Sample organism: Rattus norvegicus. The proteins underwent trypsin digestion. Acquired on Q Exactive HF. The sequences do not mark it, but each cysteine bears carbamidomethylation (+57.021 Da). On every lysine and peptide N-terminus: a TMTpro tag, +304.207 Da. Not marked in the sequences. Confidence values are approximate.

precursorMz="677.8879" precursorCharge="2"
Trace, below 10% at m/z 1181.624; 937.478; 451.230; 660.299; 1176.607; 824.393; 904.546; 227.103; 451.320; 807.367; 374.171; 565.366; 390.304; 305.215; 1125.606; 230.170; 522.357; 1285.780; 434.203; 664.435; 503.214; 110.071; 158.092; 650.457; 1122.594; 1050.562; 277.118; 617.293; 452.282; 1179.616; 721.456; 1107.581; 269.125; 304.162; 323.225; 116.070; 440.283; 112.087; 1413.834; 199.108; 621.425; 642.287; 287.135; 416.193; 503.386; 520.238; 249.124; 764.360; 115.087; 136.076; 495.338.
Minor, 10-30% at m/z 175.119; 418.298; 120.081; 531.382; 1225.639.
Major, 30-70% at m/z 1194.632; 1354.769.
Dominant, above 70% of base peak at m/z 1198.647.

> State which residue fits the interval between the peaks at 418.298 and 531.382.
gap=113.084; residue=leucine or isoleucine (L/I); residue mass=113.084

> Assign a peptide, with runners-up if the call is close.
LIFPEFER
Confidence: 0.99
Alternative assignments: none found

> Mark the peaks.
1354.77 [p] | 175.12 [y1] | 418.30 [b1] | 120.08 [imm F] | 531.38 [b2] | 937.48 [y7] | 451.23 [y3] | 660.30 [y5-NH3] | 824.39 [y6] | 904.55 [b5] | 807.37 [y6-NH3] | 374.17 [int. FPE] | 390.30 [a1] | 305.22 [intact tag] | 434.20 [y3-NH3] | 503.21 [int. PEFE] | 158.09 [y1-NH3] | 650.46 [a3] | 304.16 [y2] | 112.09 [imm R-NH3] | 287.14 [y2-NH3] | 503.39 [a2]

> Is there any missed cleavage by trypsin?
None.

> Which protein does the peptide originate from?
Guanylate cyclase soluble subunit alpha-1 (Gucy1a1, P19686), residues 80 to 87; number of other genes with the same peptide: 1.

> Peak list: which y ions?
y1, y2, y3, y6 and y7.